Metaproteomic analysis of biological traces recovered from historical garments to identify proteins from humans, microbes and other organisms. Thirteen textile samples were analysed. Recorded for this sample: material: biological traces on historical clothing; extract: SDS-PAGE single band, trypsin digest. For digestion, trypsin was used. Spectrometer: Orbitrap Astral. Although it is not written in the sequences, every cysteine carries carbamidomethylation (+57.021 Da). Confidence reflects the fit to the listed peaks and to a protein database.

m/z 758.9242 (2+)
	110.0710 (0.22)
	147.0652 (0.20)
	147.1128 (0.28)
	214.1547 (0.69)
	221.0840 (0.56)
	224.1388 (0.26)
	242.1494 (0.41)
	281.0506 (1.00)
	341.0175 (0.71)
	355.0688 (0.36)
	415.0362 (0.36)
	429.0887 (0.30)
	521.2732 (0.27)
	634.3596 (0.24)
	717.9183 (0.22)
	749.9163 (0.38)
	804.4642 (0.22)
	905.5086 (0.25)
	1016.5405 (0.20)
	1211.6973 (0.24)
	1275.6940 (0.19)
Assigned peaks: y1 147.1128 | y5 521.2732 | y6 634.3596 | y8 804.4642 | y9 905.5086 | y12 1275.6940 | b2 242.1494 | y10-NH3 1016.5405 | y12-CH4SO 1211.6973 | b2-H2O 224.1388 | a2 214.1547 | precursor-H2O^2 749.9163
Sequence: QILEQTGLLGM(ox)IGK
Certainty: 90%
Mods: oxidation on M11; Chemical formula: C66H117N17O21S; Calculated mass: 1515.8331 Da; Mass error: +0.5 ppm; Explained intensity: 48%; Bond coverage: 6 of 13